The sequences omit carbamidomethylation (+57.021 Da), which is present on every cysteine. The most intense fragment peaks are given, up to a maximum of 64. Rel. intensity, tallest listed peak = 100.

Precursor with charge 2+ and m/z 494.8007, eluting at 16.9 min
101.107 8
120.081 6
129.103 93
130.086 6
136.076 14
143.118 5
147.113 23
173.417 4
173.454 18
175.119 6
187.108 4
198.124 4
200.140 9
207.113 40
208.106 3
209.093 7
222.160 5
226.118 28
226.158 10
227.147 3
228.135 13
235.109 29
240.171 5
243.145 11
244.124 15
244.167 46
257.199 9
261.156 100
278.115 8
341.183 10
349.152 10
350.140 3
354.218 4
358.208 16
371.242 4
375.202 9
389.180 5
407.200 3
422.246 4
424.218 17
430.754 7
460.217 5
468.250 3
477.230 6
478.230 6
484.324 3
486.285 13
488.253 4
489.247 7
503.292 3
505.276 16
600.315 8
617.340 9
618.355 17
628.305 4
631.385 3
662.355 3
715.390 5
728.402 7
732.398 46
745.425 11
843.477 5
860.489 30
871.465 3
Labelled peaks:
147.113,y1 +K
244.167,y2 +P
358.208,y3 +N
505.276,y4 +F
618.355,y5 +I
732.398,y6 +N
860.489,y7 +K
430.754,y7 2+
257.199,b2 +KK
371.242,b3 +N
484.324,b4 +I
631.385,b5 +F
745.425,b6 +N
129.103,y1-H2O
130.086,y1-NH3
341.183,y3-NH3
488.253,y4-NH3
715.390,y6-NH3
843.477,y7-NH3
422.246,y7-NH3 2+
240.171,b2-NH3
354.218,b3-NH3
728.402,b6-NH3
101.107,a1
486.285,prec-NH3 2+
375.202,internal NIF
489.247,internal NIFN
120.081,Imm-F
Candidates:
- KKNIFNPK | 0.99
Monoisotopic mass: 987.5866 Da
Intensity explained: 50%
Taxon: Fusobacterium nucleatum
Precursor neutral mass: 987.587 Da
Residues whose order the peaks leave open: none

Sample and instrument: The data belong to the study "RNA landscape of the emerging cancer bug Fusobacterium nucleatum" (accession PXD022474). The analysed material came from Fusobacterium nucleatum subsp. nucleatum ATCC 23726. Recorded for this sample: strain: ATCC 23726. The protease here was trypsin. Fragmentation was carried out by HCD, with Orbitrap Fusion as the instrument.